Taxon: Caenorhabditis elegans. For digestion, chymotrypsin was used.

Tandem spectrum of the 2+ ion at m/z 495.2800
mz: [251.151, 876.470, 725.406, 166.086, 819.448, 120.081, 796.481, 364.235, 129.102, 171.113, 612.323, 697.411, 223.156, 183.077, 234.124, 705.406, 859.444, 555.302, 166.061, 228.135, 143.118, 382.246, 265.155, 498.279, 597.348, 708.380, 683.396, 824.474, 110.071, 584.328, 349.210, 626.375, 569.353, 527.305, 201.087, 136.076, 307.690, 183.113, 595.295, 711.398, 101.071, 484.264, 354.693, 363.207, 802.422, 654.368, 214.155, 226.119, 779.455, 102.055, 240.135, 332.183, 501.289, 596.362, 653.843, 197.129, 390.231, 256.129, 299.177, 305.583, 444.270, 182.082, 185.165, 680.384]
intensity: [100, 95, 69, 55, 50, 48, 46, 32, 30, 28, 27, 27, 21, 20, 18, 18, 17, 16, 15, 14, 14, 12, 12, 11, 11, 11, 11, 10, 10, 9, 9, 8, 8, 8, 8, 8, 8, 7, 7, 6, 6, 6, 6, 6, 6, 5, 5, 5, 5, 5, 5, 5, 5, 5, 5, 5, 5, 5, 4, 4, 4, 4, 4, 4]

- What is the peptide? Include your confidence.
  LGNGRVQVF
Match probability: 99%

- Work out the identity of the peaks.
  immonium Q 101.07 | immonium F 120.08 | a2 143.12 | y1 166.09 | b2 171.11 | VQ internal 228.14 | y2 265.16 | b6(2+) 299.18 | b7-NH3(2+) 354.69 | b7(2+) 363.21 | b5 498.28 | a6 569.35 | b6 597.35 | a7 697.41 | y6 705.41 | b7-NH3 708.38 | b7 725.41 | a8 796.48 | y7-NH3 802.42 | y7 819.45 | b8 824.47 | y8-NH3 859.44 | y8 876.47

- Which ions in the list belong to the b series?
  b2, b5, b6, b7 and b8.

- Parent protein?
  Eukaryotic translation initiation factor 4C (eif-1.a, Q9TXU7), residues 42 to 50.

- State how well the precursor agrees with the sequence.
  Theoretical m/z = 495.2800, thus error = 0.0 ppm.

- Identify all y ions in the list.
  y1, y2, y6, y7 and y8.